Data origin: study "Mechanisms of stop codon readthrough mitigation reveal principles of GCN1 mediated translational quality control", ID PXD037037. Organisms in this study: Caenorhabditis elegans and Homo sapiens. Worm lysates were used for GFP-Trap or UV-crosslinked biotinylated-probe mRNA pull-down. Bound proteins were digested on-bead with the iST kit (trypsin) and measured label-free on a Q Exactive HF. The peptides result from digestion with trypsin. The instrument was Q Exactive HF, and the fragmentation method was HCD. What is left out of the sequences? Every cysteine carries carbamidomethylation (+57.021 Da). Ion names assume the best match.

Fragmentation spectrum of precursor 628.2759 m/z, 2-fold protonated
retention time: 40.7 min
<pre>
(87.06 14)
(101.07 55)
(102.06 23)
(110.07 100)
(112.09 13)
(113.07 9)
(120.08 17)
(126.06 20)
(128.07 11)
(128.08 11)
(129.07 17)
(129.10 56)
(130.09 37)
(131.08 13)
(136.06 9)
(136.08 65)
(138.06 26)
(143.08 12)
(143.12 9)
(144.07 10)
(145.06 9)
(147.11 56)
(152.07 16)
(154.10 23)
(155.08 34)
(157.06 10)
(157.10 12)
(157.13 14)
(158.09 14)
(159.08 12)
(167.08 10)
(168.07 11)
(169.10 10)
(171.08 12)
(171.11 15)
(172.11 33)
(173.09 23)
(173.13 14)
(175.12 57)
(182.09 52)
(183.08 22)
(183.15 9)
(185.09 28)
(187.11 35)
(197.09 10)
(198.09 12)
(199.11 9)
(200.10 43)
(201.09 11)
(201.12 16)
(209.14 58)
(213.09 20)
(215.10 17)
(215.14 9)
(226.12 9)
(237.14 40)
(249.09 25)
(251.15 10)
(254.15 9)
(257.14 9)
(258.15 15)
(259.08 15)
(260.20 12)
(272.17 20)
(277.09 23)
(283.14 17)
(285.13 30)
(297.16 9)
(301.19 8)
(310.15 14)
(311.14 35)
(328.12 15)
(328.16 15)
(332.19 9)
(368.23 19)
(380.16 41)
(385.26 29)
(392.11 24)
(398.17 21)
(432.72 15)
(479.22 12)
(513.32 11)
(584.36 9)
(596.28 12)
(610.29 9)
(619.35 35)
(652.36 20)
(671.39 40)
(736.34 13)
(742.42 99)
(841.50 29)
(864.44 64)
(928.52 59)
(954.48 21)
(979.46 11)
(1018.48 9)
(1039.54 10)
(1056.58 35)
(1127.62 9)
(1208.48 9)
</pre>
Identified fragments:
| m/z | ion |
|---|---|
| 147.11 | y1 +K |
| 652.36 | y4 +YWR |
| 864.44 | y6 +PD |
| 432.72 | y6++ |
| 979.46 | y7 +D |
| 277.09 | b2 +M[Oxidation]E |
| 392.11 | b3 +D |
| 129.10 | y1-H2O |
| 130.09 | y1-NH3 |
| 213.09 | b2-CH4SO |
| 259.08 | b2-H2O |
| 328.12 | b3-CH4SO |
| 249.09 | a2 |
| 596.28 | precursor-CH4SO++ |
| 102.06 | immonium E |
| 112.09 | immonium R-NH3 |
| 136.08 | immonium Y |
Best match: M[Oxidation]EDPDYWRK
How sure: good, 95%
Mods: oxidation on M1; Matched intensity: 22%; Backbone bonds with an ion: 4 of 8; Protein match: Ribosome biogenesis protein BOP1 homolog (Y48B6A.1, Q9U2A9); Residues the ladder does not order: M1-E2, P4-D5, Y6-R8
Another precursor seems to contribute: QAQSVASAQPIR [z=2] - y1 175.12, b2 200.10, b3 328.16, y3 385.26, y4 513.32, y6 671.39, y7 742.42, y9 928.52, y10 1056.58, y11 1127.62